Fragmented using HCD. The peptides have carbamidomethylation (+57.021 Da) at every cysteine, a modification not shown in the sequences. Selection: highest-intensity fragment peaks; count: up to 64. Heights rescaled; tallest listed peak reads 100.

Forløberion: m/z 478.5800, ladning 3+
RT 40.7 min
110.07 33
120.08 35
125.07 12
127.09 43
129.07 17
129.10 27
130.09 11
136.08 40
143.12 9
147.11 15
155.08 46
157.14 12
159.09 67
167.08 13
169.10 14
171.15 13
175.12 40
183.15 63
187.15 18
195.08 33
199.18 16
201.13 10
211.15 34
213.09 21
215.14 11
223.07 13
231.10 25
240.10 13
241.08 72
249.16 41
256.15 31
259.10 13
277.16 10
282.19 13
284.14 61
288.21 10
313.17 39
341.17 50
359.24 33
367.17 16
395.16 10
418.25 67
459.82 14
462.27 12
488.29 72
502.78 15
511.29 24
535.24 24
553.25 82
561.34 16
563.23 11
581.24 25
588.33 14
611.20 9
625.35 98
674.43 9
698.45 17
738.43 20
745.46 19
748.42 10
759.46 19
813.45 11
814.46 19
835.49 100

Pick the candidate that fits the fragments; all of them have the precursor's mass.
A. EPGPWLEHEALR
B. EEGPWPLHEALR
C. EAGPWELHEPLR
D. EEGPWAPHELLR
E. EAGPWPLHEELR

Answer: B, EEGPWPLHEALR.

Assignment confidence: very high, 99%
Marked peaks: y7 835.49 | y5 625.35 | b2-H2O 241.08 | y4 488.29 | y7 2+ 418.25 | immonium W 159.09 | internal PL-CO 183.15 | internal PW 284.14 | internal GPW 341.17 | internal GP 155.08 | internal GP-CO 127.09 | y1 175.12 | internal PL 211.15 | y3 359.24 | immonium H 110.07 | internal PW-CO 256.15 | b5-H2O 581.24 | a2 231.10 | y8 2+ 511.29 | y6 738.43 | y8-NH3 2+ 502.78 | y10 2+ 588.33 | b2 259.10 | y2 288.21 | b4-H2O 395.16